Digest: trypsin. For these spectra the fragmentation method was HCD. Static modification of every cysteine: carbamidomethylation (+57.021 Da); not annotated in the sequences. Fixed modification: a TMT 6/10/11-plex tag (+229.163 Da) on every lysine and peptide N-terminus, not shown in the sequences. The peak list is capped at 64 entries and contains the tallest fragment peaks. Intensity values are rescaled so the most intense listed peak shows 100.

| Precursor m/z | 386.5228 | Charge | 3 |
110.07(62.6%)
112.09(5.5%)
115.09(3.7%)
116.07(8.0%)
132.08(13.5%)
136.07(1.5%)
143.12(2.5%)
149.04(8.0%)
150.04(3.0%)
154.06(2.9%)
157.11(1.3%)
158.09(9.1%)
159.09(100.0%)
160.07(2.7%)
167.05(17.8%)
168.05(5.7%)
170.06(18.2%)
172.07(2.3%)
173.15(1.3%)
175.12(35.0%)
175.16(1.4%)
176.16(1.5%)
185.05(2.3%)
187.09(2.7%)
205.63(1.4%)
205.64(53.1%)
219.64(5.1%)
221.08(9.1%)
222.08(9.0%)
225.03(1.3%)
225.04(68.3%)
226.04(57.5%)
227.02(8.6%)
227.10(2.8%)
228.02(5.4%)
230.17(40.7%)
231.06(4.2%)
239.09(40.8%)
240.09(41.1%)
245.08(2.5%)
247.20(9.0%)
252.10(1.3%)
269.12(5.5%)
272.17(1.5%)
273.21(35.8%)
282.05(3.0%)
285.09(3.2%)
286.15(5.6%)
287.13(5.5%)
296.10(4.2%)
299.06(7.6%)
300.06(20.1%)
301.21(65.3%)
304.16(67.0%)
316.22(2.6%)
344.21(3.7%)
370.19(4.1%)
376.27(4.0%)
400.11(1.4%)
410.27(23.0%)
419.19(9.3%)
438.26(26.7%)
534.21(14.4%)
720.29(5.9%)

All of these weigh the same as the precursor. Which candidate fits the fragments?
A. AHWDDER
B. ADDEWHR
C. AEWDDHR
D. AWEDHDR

Final answer: A, AHWDDER.

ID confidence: 0.99
Peak annotations: immonium H at 110.07, immonium R-NH3 at 112.09, y1-H2O at 157.11, y1-NH3 at 158.09, immonium W at 159.09, y1 at 175.12, b2 2+ at 219.64, cleaved tag at 230.17, internal DD at 231.06, internal DE at 245.08, a1 at 273.21, y2-H2O at 286.15, y2-NH3 at 287.13, b1 at 301.21, y2 at 304.16, b4 2+ at 370.19, a2 at 410.27, y3 at 419.19, b2 at 438.26, y4 at 534.21, y5 at 720.29